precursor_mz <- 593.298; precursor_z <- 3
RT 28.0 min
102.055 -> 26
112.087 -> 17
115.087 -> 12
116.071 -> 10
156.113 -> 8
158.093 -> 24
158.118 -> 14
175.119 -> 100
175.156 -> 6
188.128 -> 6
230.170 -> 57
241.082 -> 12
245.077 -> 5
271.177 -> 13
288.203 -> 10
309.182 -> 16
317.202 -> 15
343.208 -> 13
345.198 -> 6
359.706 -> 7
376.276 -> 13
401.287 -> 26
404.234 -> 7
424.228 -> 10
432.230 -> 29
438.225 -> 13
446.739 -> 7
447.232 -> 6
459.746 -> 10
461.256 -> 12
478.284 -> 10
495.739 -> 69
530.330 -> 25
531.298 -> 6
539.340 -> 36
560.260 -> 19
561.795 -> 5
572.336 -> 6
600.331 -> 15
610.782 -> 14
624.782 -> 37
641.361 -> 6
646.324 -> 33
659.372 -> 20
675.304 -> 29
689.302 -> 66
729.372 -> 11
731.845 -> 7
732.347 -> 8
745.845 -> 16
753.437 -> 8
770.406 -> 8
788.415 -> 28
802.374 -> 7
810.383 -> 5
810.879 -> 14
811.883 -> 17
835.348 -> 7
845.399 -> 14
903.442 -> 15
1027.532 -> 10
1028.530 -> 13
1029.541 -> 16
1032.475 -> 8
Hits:
* [TMT6plex]-SSGREEDEEELLR, probability 99%
Modified residues: a TMT 6/10/11-plex tag on the N-terminus
Molecular formula: C69[13C]4H121N20[15N]O30
Monoisotopic mass: 1776.8693 Da
Matched intensity: 60%
Bonds covered: 11 of 12
Observed mass: 1776.872 Da
Fragment assignments:
y1	175.119
b7^2+	495.739
b10^2+	689.302
cleaved tag	230.170
b9^2+	624.782
y6	788.415
y3	401.287
immonium E	102.055
y4	530.330
y1-NH3	158.093
y5	659.372
b8^2+	560.260
immonium R-NH3	112.087
b4^2+	309.182
b11^2+	745.845
b4-NH3	600.331
y7	903.442
b1	317.202
b6^2+	438.225
y2-NH3	271.177
b3	461.256
b5-NH3	729.372
y2	288.203
y6-H2O	770.406
b2	404.234
y5-H2O	641.361
ED internal	245.077

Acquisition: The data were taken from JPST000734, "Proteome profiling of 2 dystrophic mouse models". The sample was obtained from Mus musculus. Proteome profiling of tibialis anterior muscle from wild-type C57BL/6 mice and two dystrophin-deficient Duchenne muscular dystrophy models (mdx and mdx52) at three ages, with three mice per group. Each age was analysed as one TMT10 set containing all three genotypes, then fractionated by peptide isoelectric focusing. Experimental condition: strain: C57BL/6 background; material: tibialis anterior muscle; health: mixed: healthy and Duchenne muscular dystrophy models; time: 16 weeks of age; multiplexed genotypes: wild type, mdx, mdx52 (3 mice each); fraction: IEF fraction 28. Proteolysis: trypsin. Instrument and fragmentation method: Q Exactive, HCD.